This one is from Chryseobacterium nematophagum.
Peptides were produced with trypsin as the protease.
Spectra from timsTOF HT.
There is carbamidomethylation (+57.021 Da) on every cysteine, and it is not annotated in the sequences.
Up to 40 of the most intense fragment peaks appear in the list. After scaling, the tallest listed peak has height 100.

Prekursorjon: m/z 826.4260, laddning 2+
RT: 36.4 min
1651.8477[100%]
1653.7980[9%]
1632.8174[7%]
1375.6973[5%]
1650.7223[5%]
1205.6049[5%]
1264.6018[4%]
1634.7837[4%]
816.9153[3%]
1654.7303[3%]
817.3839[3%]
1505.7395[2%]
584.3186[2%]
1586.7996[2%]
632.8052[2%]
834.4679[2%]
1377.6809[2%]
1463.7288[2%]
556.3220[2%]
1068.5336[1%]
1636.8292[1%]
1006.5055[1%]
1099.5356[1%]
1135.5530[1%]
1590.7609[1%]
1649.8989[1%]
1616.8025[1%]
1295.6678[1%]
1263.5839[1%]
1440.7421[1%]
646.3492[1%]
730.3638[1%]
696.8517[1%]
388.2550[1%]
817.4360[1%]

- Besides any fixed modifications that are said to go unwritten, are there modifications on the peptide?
  No.

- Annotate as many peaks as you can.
  y3 388.2550
a5 556.3220
b5 584.3186
b11^2 632.8052
y5 646.3492
b7 834.4679
b9 1006.5055
y9 1068.5336
b10 1135.5530
y10 1205.6049
b11 1264.6018
y12 1375.6973
b12 1377.6809
b13 1505.7395
p 1651.8477

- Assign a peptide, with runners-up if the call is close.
  IYGIHHLGDEEIQK, probability 99%

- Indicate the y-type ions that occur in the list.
  y3, y5, y9, y10 and y12.

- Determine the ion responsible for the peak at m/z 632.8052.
  You are looking at b11^2 at m/z 632.8052, which corresponds to the first 11 residues (IYGIHHLGDEE), charge 2+.

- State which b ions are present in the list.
  b5, b7, b9, b10, b11, b12 and b13.